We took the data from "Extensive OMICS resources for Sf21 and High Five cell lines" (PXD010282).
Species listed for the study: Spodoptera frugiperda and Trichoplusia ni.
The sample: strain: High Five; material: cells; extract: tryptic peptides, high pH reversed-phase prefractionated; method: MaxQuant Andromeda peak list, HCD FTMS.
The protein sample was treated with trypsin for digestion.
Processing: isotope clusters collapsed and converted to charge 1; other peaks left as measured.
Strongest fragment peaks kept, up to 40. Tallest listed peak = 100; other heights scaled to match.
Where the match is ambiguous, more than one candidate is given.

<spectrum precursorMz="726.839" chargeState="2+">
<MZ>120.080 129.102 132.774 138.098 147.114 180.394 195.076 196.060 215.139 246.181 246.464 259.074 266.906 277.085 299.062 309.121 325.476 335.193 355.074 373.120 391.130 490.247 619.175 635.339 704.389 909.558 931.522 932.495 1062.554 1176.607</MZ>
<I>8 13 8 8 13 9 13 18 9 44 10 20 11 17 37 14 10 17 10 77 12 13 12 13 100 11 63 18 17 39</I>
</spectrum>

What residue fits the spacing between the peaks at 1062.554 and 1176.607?
Here the gap is 114.053, a match for asparagine (N) with its residue mass of 114.043.

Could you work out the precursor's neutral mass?
1451.663 Da, found by subtracting 1.00728 from the m/z and multiplying the difference by 2.

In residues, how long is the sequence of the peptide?
12 residues long.

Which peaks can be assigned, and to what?
147.114 y1 +K
246.181 y2 +V
490.247 y4 +ED
704.389 y6 +TL
931.522 y8 +NI
1062.554 y9 +M
1176.607 y10 +N
277.085 b2 +EM[Oxidation]
391.130 b3 +N
129.102 y1-H2O
259.074 b2-H2O
373.120 b3-H2O
619.175 b5-NH3
215.139 internal IT

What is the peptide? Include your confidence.
  EM[Oxidation]NMNITLEDVK: confident

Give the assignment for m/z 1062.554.
It is y9 at m/z 1062.554: the last 9 residues (MNITLEDVK), charge 1+.

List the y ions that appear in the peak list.
y1, y2, y4, y6, y8, y9 and y10.

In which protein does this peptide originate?
DNA replication licensing factor MCM3 (LOC113493407, A0A7E5VFW3, Trichoplusia ni), residues 269 to 280.

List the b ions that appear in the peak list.
b2 and b3.